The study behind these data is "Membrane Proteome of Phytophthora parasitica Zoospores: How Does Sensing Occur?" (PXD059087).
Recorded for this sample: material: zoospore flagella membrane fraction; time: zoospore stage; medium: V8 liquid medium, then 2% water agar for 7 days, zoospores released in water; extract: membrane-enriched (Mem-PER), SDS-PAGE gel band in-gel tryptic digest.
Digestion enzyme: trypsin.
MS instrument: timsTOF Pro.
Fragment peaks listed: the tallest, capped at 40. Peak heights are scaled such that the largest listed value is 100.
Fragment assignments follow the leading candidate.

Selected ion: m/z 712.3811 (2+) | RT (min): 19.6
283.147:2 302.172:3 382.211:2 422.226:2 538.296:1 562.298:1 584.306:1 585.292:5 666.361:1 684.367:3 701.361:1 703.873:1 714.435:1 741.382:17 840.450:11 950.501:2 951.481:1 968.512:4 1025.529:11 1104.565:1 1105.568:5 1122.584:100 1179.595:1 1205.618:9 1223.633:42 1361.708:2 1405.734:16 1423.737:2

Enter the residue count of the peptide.
A total of 14 residues.

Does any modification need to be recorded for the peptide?
Nope.

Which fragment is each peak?
y11 = 1122.58, y12 = 1223.63, y7 = 741.38, y10 = 1025.53, y8 = 840.45, y12-18 = 1205.62, y5 = 585.29, y9 = 968.51, b3 = 302.17, internal-PGQV = 382.21, y9-18 = 950.50, y4 = 422.23, y11-18 = 1104.57, y9-17 = 951.48, b6 = 584.31

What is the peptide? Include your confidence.
SLTPGQVGVYTSSK, 0.99